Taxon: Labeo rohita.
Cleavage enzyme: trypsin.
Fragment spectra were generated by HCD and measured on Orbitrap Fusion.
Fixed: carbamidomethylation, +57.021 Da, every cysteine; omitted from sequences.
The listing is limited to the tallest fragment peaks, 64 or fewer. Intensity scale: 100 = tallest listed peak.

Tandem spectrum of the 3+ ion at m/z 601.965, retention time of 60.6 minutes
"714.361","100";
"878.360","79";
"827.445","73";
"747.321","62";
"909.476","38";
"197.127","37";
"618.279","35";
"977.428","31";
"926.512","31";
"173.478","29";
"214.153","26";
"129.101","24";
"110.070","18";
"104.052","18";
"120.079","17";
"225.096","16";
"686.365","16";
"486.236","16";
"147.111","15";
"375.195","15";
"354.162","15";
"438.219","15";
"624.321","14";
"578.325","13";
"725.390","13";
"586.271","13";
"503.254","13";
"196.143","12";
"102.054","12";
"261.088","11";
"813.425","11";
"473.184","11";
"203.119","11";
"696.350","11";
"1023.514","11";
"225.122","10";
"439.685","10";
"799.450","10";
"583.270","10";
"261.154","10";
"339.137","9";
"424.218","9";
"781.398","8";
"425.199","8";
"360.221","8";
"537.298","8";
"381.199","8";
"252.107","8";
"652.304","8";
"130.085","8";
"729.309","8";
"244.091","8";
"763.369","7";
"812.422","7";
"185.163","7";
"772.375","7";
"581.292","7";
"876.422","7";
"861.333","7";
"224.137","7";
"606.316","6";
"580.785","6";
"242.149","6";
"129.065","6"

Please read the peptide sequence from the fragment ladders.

Charge 3+ and m/z 601.965 put the neutral mass of the precursor at 1802.873 Da.

The y series goes from the C-terminus, and its starting value is water plus a proton (19.018):
y1 147.111: +128.093 = K
y2 261.154: +114.043 = N
y3 375.195: +114.041 = N
y4 503.254: +128.059 = Q
y5 618.279: +115.025 = D
y6 747.321: +129.042 = E
y7 878.360: +131.039 = M
y8 977.428: +99.068 = V
Remaining mass between the last y ion and MH+: 826.45 = an unassigned stretch

The b ions, taken from the N-terminus, build up from a proton (1.007):
b(n) 714.361: +713.354 = an unassigned stretch
b(n) 827.445: +113.084 = L/I
b(n) 926.512: +99.067 = V

Sequence with mass gaps: <gap 713.354>LVMEDQNNK. Each L may be isoleucine.

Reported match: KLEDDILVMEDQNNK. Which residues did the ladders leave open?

713.354 Da is KLEDDI, whose residues add up to 713.360.
Whole peptide: calculated 1802.872 Da, measured 1802.873.

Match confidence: confident
Ions assigned: 147.111 -> y1, 261.154 -> y2, 375.195 -> y3, 503.254 -> y4, 618.279 -> y5, 747.321 -> y6, 878.360 -> y7, 439.685 -> y7(2+), 977.428 -> y8, 714.361 -> b6, 827.445 -> b7, 926.512 -> b8, 129.101 -> y1-H2O, 130.085 -> y1-NH3, 729.309 -> y6-H2O, 861.333 -> y7-NH3, 583.270 -> b5-H2O, 696.350 -> b6-H2O, 686.365 -> a6, 799.450 -> a7, 244.091 -> int DQ, 261.088 -> int ME, 473.184 -> int LEDD, 102.054 -> immonium E, 104.052 -> immonium M
Further peaks fit a co-eluting peptide: QIEAISHNPSFAFNVK, 3+, precursor 601.31. Ions: 242.149 -> b2, 360.221 -> y3, 578.325 -> y5, 725.390 -> y6, 812.422 -> y7, 909.476 -> y8, 1023.514 -> y9